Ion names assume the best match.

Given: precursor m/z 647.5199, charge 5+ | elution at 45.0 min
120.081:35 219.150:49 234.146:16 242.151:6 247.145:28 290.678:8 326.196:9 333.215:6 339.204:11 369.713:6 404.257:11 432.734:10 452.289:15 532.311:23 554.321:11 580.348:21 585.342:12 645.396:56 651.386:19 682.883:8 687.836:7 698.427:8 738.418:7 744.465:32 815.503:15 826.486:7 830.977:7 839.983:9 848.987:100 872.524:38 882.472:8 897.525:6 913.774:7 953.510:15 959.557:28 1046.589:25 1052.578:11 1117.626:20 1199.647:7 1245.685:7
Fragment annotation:
m/z 687.836: y_10++
m/z 913.774: y_22+++
m/z 120.081: F immonium
Call: FFSLTGLEFSHHLIDDFRDPAYYTWR
Est. probability: 60%
Other contenders: none of these, 40%
Observed mass: 3232.563 Da
Apparently also in the isolation window: VFPGALLQASSGAVLQAVSK [z=3] - y_2 234.146, b_2 247.145, y_3 333.215, y_5 532.311, b_6 585.342, y_6 645.396, b_7 698.427, y_7 744.465, y_8 815.503, b_8 826.486, y_9 872.524, b_9 897.525, y_10 959.557, y_11 1046.589, y_12 1117.626, b_13 1199.647, y_13 1245.685

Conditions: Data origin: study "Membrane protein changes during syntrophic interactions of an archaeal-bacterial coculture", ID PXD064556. The study covers Nitratidesulfovibrio vulgaris str. Hildenborough and Methanococcus maripaludis S2. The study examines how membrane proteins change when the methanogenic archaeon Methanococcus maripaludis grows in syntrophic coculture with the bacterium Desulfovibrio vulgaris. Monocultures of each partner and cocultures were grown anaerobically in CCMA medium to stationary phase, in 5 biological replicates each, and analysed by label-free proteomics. Recorded for this sample: material: whole cells; medium: CCMA medium, anaerobic, 37 °C; time: stationary phase. Protease: trypsin. Data were collected with HCD fragmentation on Orbitrap Exploris 480.